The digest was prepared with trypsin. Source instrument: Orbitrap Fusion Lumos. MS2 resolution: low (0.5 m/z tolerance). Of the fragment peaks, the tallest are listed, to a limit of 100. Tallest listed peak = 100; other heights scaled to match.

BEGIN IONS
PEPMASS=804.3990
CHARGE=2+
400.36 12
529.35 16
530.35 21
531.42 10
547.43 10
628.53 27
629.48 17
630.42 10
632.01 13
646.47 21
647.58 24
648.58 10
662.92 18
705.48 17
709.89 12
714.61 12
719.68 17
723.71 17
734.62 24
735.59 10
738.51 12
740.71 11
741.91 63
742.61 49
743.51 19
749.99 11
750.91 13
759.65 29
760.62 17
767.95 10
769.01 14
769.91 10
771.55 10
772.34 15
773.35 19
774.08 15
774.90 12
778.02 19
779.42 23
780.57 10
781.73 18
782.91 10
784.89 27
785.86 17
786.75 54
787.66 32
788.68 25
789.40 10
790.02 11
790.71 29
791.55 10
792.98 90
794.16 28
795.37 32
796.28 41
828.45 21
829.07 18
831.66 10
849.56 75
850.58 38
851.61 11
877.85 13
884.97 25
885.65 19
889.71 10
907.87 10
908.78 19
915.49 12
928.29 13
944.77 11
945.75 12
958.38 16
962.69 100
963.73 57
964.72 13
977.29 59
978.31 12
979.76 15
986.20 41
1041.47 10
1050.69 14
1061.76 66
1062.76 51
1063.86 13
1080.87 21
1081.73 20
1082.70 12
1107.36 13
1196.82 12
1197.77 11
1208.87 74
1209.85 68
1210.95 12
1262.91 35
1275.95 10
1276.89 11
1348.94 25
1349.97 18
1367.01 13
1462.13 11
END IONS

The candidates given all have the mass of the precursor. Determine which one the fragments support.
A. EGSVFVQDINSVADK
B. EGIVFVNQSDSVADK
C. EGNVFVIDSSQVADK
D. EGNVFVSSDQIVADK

Selected: C, EGNVFVIDSSQVADK. b and y ions matched: 2 for A, 8 for B, 13 for C and 11 for D.

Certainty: high
Marked peaks: 962.69 y9, 849.56 y8, 1208.87 y11, 1209.85 y11 M+1, 1061.76 y10, 963.73 y9 M+1, 1062.76 y10 M+1, 850.58 y8 M+1, 795.37 precursor-H2O^2, 759.65 b7, 628.53 b6-H2O, 647.58 y6, 734.62 y7, 530.35 b5-NH3, 646.47 b6, 760.62 b7 M+1, 529.35 b5-H2O, 400.36 b4, 547.43 b5, 735.59 y7 M+1, 648.58 y6 M+1